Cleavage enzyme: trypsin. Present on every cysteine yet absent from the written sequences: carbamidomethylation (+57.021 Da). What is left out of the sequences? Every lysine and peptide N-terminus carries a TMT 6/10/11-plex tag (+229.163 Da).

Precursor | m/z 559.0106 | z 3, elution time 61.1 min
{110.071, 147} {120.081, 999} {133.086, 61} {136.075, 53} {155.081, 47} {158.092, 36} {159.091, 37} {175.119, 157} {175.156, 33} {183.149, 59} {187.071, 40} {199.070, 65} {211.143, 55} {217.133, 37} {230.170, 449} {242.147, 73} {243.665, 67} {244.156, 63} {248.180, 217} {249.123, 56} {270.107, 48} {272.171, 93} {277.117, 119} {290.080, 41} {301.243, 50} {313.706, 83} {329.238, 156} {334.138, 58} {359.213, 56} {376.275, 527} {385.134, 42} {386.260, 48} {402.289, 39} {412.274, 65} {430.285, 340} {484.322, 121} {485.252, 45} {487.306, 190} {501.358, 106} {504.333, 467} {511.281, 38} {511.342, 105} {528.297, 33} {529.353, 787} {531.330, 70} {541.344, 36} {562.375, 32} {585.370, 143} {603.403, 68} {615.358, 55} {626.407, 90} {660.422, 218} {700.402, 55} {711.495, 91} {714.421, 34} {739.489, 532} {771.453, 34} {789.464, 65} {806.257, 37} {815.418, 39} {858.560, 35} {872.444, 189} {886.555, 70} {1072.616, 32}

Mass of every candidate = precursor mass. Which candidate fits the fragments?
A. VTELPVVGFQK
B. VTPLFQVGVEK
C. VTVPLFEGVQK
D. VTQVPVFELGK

The answer is VTVPLFEGVQK, option C. How many b and y ions does each candidate match? 4 for A, 3 for B, 12 for C and 3 for D.

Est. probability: 0.99
Peak assignments:
120.081: F immonium
183.149: int(PL-28)
187.071: int(EG)
211.143: int(PL)
230.170: whole tag
244.156: y2-17^2
249.123: int(FE-28)
277.117: int(FE)
301.243: a1
329.238: b1
334.138: int(FEG)
376.275: y1
402.289: a2
412.274: b2-18
430.285: b2
487.306: y2-17
501.358: a3
504.333: y2
511.342: b3-18
529.353: b3
603.403: y3
626.407: b4
660.422: y4
711.495: a5
739.489: b5
771.453: y5-18
789.464: y5
858.560: a6
886.555: b6
1072.616: b8